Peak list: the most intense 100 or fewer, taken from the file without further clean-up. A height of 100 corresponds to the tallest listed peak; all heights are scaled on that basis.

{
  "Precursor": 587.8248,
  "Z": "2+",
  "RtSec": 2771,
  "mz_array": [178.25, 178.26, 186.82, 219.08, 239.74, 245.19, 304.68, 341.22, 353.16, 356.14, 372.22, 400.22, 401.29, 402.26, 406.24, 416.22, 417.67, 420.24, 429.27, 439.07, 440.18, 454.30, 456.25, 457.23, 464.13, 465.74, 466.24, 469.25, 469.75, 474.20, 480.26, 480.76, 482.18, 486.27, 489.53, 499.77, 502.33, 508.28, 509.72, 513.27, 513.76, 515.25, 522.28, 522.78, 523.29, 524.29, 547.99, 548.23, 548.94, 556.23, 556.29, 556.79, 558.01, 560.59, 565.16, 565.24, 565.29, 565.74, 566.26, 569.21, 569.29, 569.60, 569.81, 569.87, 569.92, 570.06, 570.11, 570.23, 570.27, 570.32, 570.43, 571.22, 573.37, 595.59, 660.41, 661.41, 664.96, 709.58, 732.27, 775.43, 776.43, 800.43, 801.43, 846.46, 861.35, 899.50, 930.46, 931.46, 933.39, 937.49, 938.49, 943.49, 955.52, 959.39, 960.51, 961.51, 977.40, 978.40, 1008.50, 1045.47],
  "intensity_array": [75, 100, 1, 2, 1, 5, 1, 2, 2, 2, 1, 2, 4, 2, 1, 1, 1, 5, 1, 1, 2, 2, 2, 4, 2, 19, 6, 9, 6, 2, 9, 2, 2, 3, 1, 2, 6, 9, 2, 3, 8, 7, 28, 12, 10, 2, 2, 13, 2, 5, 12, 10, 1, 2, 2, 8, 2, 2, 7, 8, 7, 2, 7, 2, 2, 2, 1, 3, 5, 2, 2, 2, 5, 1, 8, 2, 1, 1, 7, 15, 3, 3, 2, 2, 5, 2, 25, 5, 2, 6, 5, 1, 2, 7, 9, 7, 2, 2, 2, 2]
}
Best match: ITNADSATRLL
Match confidence: secure, 99%
Modified residues: none
Calculated mass: 1173.6354 Da
Error: -0.3 ppm
Explained intensity: 32%
Cleavages seen: 9 of 10
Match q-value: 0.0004
Source protein: Stomatin (STOM, P27105)
Species: Homo sapiens
Stretches of unproven order: I1-T2
Annotated peaks:
522.28 b10(2+)
930.46 b9
465.74 b9(2+)
775.43 y7
522.78 b10(2+)+i
523.29 b10(2+)+2i
960.51 y9
660.41 y6
513.76 b10-17(2+)
515.25 b5
961.51 y9+i
502.33 y4
466.24 b9(2+)+i
245.19 y2
931.46 b9+i
573.37 y5
401.29 y3
776.43 y7+i
513.27 b10-18(2+)
846.46 y8
400.22 b4
661.41 y6+i
480.76 y9(2+)
943.49 y9-17
372.22 a4

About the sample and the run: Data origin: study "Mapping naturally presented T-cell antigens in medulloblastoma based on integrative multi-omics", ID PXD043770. Organism: Homo sapiens. Sample conditions: material: brain tumor tissue; clinical group: medulloblastoma; extract: HLA class I immunoprecipitation (W6/32). The samples were not digested with a protease. Measured on Orbitrap Fusion Lumos (CID).